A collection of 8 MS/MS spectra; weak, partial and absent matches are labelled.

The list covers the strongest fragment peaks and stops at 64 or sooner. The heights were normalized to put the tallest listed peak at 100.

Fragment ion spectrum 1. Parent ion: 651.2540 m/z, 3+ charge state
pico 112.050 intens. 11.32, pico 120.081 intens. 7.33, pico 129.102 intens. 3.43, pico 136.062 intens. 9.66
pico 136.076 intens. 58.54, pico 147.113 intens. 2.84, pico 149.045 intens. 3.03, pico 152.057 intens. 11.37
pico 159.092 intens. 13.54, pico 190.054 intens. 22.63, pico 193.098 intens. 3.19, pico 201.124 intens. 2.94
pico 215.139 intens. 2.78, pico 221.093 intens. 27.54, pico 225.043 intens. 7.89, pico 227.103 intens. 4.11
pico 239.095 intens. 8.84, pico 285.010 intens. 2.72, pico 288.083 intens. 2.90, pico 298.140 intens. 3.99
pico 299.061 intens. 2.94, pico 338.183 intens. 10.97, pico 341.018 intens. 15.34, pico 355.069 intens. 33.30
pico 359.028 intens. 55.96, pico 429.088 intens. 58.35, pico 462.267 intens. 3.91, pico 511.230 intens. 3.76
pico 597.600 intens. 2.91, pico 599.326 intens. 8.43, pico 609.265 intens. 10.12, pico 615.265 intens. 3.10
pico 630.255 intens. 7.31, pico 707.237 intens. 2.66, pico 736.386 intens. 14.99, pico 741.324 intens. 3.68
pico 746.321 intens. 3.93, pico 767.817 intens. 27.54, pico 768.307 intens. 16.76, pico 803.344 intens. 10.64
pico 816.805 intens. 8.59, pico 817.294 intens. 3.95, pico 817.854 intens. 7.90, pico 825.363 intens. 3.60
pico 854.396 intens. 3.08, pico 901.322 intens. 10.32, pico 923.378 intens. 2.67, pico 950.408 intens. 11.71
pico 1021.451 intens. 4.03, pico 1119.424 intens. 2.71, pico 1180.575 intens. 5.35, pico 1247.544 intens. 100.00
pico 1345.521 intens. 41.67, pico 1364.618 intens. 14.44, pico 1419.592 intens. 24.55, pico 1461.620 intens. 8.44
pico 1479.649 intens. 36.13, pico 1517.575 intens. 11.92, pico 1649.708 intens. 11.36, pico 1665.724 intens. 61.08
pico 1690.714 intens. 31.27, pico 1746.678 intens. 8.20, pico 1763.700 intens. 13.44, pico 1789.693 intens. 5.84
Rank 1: YGVDGDPEAFGHSDS(ph)YR - low; else YGVDGDPEAFGHS(ph)DSYR - low
Ion assignments (top candidate): 338.18 (y2 +YR), 707.24 (y5 +SDS(ph)), 901.32 (y7 +GH), 1119.42 (y9 +AF), 1345.52 (y11 +PE), 1517.58 (y13 +GD), 816.81 (y14++ +D), 221.09 (b2 +YG), 609.27 (y5-H3PO4), 746.32 (y6-H3PO4), 803.34 (y7-H3PO4), 950.41 (y8-H3PO4), 1021.45 (y9-H3PO4), 511.23 (y9-H3PO4++), 1247.54 (y11-H3PO4), 1419.59 (y13-H3PO4), 767.82 (y14-H3PO4++), 1690.71 (y16-H3PO4), 193.10 (a2), 227.10 (internal-PE), 288.08 (internal-DGD), 298.14 (internal-PEA), 120.08 (immonium F), 136.08 (immonium Y), 768.31 (y14-H3PO4++ 13C), 817.29 (y14++ 13C)

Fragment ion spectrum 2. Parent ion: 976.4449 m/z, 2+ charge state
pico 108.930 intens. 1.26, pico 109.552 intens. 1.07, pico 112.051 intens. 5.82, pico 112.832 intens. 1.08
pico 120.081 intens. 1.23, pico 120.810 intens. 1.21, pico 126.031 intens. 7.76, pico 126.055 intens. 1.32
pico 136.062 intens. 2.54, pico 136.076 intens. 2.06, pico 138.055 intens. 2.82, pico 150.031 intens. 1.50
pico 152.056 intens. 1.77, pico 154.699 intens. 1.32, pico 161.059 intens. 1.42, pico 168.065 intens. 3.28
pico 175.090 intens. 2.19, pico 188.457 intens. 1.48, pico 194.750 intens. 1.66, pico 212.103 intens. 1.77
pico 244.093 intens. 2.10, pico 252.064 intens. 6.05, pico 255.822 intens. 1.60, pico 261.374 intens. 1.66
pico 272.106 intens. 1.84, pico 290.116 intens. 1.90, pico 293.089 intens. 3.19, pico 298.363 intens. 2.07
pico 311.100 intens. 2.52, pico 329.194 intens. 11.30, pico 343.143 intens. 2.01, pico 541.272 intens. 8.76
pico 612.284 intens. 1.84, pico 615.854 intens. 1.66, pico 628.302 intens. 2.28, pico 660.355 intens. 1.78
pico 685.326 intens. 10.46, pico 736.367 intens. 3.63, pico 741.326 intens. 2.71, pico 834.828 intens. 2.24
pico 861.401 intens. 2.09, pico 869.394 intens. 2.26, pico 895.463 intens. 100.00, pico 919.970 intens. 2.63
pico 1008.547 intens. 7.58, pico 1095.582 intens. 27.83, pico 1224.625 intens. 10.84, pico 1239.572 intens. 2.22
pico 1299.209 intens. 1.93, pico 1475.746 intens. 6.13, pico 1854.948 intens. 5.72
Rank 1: AMSASS(ph)LESLPLGSPDGPR - low; else AMSAS(ph)SLESLPLGSPDGPR - low; else AMS(ph)ASSLESLPLGSPDGPR - very low
Ion assignments (top candidate): 329.19 (y3 +GPR), 541.27 (y5 +PD), 628.30 (y6 +S), 685.33 (y7 +G), 895.46 (y9 +PL), 1008.55 (y10 +L), 1095.58 (y11 +S), 1224.63 (y12 +E), 290.12 (b3 +AMS), 660.36 (y13-H2O++), 272.11 (b3-H2O), 343.14 (b4-H2O), 175.09 (a2)

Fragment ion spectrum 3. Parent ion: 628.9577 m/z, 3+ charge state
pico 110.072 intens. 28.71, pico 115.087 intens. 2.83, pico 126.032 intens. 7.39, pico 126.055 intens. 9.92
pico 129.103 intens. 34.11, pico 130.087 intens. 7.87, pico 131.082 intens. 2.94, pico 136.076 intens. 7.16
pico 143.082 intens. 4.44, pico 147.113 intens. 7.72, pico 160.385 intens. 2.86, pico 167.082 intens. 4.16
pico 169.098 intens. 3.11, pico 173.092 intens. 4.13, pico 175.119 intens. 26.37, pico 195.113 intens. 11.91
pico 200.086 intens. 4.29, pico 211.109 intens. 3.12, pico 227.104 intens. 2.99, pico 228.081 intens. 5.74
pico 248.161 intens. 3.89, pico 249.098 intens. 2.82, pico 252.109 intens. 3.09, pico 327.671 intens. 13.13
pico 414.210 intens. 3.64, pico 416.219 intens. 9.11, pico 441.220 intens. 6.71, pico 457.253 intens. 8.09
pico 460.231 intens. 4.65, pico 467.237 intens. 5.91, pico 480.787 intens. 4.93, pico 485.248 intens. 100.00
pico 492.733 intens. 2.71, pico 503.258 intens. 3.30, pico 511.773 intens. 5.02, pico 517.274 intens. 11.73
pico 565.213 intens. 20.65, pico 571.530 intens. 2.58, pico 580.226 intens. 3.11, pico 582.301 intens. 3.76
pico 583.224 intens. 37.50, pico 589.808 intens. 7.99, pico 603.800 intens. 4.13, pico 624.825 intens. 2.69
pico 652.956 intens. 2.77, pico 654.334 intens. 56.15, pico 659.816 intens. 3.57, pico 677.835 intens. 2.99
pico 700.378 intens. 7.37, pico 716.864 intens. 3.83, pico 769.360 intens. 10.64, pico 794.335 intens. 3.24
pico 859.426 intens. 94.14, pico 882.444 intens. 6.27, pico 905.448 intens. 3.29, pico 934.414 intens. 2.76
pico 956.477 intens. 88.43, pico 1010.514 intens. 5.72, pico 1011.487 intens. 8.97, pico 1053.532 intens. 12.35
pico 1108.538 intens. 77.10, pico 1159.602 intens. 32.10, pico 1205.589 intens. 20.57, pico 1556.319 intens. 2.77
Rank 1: RS(ph)TSAPPPELDHNLDR - low; else RSTS(ph)APPPELDHNLDR - very low; else RST(ph)SAPPPELDHNLDR - very low
Ion assignments (top candidate): 175.12 (y1 +R), 517.27 (y4 +NLD), 654.33 (y5 +H), 327.67 (y5++), 769.36 (y6 +D), 882.44 (y7 +L), 1011.49 (y8 +E), 1108.54 (y9 +P), 1205.59 (y10 +P), 583.22 (b5), 414.21 (b4-H3PO4), 485.25 (b5-H3PO4), 565.21 (b5-H2O), 582.30 (b6-H3PO4), 905.45 (b9-H3PO4), 169.10 (internal-AP), 195.11 (internal-PP), 227.10 (internal-PE), 252.11 (internal-HN), 110.07 (immonium H)

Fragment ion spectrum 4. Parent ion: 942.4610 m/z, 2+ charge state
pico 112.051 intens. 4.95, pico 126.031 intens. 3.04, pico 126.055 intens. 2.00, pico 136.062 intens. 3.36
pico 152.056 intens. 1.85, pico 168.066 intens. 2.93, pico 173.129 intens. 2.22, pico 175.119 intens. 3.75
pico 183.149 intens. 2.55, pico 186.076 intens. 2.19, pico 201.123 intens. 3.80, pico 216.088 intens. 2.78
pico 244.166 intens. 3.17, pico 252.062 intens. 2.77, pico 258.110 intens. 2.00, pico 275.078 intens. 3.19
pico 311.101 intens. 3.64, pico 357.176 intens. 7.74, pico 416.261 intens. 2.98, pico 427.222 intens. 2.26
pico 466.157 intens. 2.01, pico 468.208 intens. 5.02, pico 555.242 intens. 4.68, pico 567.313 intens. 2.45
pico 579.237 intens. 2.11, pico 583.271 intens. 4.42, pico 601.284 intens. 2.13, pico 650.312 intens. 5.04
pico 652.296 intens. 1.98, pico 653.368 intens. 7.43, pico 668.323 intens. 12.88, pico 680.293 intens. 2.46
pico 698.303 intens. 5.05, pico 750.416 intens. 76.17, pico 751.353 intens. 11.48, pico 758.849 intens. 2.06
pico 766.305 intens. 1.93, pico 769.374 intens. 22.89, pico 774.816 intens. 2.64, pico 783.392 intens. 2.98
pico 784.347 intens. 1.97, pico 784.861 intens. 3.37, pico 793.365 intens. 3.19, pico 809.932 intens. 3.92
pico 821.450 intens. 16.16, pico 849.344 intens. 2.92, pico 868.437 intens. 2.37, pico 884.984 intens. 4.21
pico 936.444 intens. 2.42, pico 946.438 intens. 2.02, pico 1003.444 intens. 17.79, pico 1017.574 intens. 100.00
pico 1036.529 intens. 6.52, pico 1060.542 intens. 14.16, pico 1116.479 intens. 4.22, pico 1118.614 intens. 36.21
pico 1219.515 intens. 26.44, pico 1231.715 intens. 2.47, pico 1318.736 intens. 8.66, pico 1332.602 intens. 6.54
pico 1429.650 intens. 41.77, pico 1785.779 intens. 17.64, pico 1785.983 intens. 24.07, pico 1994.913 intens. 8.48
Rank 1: VS(ph)PSDSLTPVAPPPNTPK - medium; else VSPS(ph)DSLTPVAPPPNTPK - very low
Ion assignments (top candidate): 244.17 (y2 +PK), 653.37 (y6), 750.42 (y7 +P), 821.45 (y8 +A), 1017.57 (y10 +PV), 1118.61 (y11 +T), 1231.72 (y12 +L), 1318.74 (y13 +S), 766.31 (b7), 468.21 (b5-H3PO4), 555.24 (b6-H3PO4), 668.32 (b7-H3PO4), 769.37 (b8-H3PO4), 849.34 (b8-H2O), 1036.53 (b11-H3PO4), 173.13 (internal-SL-CO), 201.12 (internal-SL), 601.28 (internal-PSDSLT)

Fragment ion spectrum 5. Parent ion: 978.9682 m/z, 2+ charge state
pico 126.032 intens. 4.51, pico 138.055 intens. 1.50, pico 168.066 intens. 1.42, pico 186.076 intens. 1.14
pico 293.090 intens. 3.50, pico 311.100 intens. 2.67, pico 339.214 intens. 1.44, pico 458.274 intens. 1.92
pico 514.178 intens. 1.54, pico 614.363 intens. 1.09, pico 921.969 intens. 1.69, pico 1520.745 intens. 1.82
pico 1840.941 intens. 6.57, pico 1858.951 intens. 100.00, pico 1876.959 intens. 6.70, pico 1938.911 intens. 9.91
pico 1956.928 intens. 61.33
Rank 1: RLS(ph)AQTQYQNAGSPSLR - low; else RLSAQTQYQNAGS(ph)PSLR - very low
Ion assignments (top candidate): 1520.75 (y14), 339.21 (b3-H3PO4), 1956.93 (p)

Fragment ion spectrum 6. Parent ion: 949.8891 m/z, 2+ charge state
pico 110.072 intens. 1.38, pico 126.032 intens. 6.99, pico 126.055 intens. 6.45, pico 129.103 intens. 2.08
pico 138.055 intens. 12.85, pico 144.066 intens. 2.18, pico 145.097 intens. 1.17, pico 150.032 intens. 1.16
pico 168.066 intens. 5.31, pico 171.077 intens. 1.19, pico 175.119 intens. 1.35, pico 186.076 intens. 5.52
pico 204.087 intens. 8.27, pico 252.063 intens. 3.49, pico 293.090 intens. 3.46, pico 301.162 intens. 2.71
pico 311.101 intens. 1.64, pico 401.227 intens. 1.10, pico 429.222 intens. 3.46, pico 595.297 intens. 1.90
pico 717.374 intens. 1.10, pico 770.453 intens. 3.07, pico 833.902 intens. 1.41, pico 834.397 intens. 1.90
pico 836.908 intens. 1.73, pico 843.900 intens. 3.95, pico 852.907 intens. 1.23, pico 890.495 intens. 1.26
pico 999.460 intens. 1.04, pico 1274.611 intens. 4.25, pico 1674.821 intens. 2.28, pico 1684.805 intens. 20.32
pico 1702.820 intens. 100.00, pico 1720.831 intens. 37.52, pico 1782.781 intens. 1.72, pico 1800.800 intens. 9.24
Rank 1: GSRQPS(ph)HQGS(ph)ISGMGPR - medium; else GSRQPS(ph)HQGSIS(ph)GMGPR - very low
Ion assignments (top candidate): 175.12 (y1 +R), 717.37 (y7), 301.16 (b3 +GSR), 429.22 (b4 +Q), 595.30 (b6-H3PO4), 401.23 (a4), 110.07 (immonium H)

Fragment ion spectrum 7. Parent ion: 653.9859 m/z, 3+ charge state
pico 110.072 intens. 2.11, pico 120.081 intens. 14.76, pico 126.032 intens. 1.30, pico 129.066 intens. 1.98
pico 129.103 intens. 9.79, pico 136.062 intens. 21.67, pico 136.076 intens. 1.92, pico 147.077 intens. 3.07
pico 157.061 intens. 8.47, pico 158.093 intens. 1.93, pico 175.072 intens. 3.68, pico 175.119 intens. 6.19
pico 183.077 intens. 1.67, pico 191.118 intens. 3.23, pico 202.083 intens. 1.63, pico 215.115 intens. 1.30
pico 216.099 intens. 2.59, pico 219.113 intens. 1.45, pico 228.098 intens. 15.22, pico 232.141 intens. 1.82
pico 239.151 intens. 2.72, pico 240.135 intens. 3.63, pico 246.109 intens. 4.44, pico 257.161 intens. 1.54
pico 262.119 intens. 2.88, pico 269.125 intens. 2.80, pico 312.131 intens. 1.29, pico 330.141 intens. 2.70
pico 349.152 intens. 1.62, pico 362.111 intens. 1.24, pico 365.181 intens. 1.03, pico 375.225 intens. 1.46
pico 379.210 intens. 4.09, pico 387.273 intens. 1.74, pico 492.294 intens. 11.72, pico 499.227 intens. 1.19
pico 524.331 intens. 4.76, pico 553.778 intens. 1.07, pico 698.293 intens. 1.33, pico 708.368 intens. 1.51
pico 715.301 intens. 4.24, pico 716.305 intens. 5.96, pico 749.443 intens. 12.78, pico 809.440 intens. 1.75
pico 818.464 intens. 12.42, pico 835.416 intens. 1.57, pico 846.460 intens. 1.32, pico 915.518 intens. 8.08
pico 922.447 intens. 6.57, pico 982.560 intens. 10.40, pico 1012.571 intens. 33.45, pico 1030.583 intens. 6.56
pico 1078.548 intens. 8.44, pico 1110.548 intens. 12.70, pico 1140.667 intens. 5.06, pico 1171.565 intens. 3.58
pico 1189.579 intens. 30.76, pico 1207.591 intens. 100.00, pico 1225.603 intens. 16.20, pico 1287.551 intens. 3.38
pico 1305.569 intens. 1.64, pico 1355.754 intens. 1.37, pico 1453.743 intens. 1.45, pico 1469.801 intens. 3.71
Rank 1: SSAFNSQKPPS(ph)PQHIVR - high
Ion assignments: 175.12 (y1 +R), 387.27 (y3 +IV), 524.33 (y4 +H), 749.44 (y6 +PQ), 375.23 (y6++), 1110.55 (y9 +PPS(ph)), 1453.74 (y12 +SQK), 175.07 (b2 +SS), 246.11 (b3 +A), 158.09 (y1-NH3), 257.16 (y2-NH3), 818.46 (y7-H3PO4), 915.52 (y8-H3PO4), 1012.57 (y9-H3PO4), 1140.67 (y10-H3PO4), 1355.75 (y12-H3PO4), 1469.80 (y13-H3PO4), 157.06 (b2-H2O), 228.10 (b3-H2O), 147.08 (a2), 312.13 (internal-NSQ-H2O), 330.14 (internal-NSQ), 349.15 (internal-FNS), 362.11 (internal-PPS(ph)), 379.21 (internal-QHI), 110.07 (immonium H), 120.08 (immonium F)

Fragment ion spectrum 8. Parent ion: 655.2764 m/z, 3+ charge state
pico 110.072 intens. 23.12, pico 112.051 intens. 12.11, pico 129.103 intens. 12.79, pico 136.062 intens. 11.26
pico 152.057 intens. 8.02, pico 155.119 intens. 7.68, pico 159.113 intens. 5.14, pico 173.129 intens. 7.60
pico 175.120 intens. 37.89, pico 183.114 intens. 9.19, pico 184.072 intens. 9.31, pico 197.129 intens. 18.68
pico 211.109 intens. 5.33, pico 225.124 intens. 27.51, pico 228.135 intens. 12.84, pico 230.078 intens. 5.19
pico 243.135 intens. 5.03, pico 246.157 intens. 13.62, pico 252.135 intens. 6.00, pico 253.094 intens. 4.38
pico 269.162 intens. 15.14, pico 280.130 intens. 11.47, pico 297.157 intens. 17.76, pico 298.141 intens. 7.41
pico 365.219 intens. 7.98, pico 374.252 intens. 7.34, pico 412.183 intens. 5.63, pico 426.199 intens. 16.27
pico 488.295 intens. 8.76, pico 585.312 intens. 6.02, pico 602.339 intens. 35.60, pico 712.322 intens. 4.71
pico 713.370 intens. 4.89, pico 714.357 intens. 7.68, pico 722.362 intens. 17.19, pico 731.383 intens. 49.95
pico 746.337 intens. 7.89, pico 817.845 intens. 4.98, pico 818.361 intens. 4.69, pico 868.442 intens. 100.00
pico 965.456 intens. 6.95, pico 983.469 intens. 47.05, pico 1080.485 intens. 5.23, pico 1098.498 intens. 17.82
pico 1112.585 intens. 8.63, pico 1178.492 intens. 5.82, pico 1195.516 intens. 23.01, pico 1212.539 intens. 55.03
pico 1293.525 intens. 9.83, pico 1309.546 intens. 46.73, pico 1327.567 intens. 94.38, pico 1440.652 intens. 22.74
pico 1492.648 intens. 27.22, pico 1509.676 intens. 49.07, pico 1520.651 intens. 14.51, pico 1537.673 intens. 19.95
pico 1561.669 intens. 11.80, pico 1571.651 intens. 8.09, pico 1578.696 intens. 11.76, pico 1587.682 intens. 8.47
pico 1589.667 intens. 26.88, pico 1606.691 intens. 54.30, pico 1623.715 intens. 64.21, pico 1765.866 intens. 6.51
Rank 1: (ac)-SLNS(ph)LDNDDHENNKAR - medium; else (ac)-S(ph)LNSLDNDDHENNKAR - very low
Ion assignments (top candidate): 175.12 (y1 +R), 246.16 (y2 +A), 374.25 (y3 +K), 488.30 (y4 +N), 602.34 (y5 +N), 731.38 (y6 +E), 868.44 (y7 +H), 983.47 (y8 +D), 1098.50 (y9 +D), 1212.54 (y10 +N), 1327.57 (y11 +D), 1440.65 (y12 +L), 243.14 (b2 +(ac)-SL), 585.31 (y5-NH3), 713.37 (y6-H2O), 714.36 (y6-NH3), 965.46 (y8-H2O), 1080.49 (y9-H2O), 1195.52 (y10-NH3), 1309.55 (y11-H2O), 712.32 (y12-NH3++), 1509.68 (y13-H3PO4), 1623.72 (y14-H3PO4), 225.12 (b2-H2O), 426.20 (b4-H3PO4), 228.14 (internal-LN), 230.08 (internal-DN), 253.09 (internal-DH), 110.07 (immonium H)

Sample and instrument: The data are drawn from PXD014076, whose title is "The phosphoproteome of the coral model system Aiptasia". The sample material stems from Exaiptasia diaphana. Urea lysis, FASP trypsin/Lys-C digestion, high pH reversed-phase fractionation, TiO2 phosphopeptide enrichment, nanoLC on C18 with Q Exactive HF (DDA) or Orbitrap Fusion Lumos (DIA). Proteolytic enzyme: trypsin. Note that fragments of known charge are reported as if singly charged.